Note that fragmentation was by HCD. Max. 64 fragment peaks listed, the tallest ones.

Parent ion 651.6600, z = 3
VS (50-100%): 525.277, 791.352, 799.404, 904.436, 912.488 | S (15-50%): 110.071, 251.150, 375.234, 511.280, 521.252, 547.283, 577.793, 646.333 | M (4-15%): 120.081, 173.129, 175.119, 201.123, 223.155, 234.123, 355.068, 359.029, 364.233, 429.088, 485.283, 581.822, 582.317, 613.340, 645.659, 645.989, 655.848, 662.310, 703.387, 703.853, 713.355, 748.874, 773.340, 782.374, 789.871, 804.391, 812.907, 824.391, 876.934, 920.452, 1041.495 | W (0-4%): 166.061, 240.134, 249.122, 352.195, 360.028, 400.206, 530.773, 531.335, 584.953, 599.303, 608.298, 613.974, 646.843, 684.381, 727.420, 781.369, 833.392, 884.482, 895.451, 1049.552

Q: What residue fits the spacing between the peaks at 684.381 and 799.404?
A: Gap of 115.023 observed, consistent with residue mass 115.027 for aspartate (D).

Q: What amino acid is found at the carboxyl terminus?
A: R, arginine.

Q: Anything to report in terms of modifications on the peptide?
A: The answer is no.

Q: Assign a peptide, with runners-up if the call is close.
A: RLSGAQADLHIEDGDSIR 90%

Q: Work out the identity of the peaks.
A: y1 = 175.12, y3 = 375.23, y5 = 547.28, y6 = 662.31, y7 = 791.35, y8 = 904.44, y9 = 1041.50, y9²⁺ = 521.25, y10²⁺ = 577.79, b5 = 485.28, b6 = 613.34, b7 = 684.38, b8 = 799.40, b8²⁺ = 400.21, b9 = 912.49, b10 = 1049.55, b10²⁺ = 525.28, b11²⁺ = 581.82, b13²⁺ = 703.85, b15²⁺ = 789.87, b16²⁺ = 833.39, y7-H2O = 773.34, b8-NH3 = 782.37, b15-NH3²⁺ = 781.37, b16-H2O²⁺ = 824.39, parent-H2O³⁺ = 645.66, parent-NH3³⁺ = 645.99, internal LS-CO = 173.13, internal LS = 201.12, internal LH-CO = 223.16, internal LH = 251.15, internal LHI = 364.23, imm. H = 110.07

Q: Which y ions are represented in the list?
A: y1, y3, y5, y6, y7, y8, y9 and y10.

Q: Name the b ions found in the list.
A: b5, b6, b7, b8, b9, b10, b11, b13, b15 and b16.

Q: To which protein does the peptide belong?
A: Persulfide dioxygenase ETHE1, mitochondrial (ETHE1, O95571), residues 104 to 121.

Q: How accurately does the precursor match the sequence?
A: Theoretical m/z 651.6643; mass error -6.6 ppm.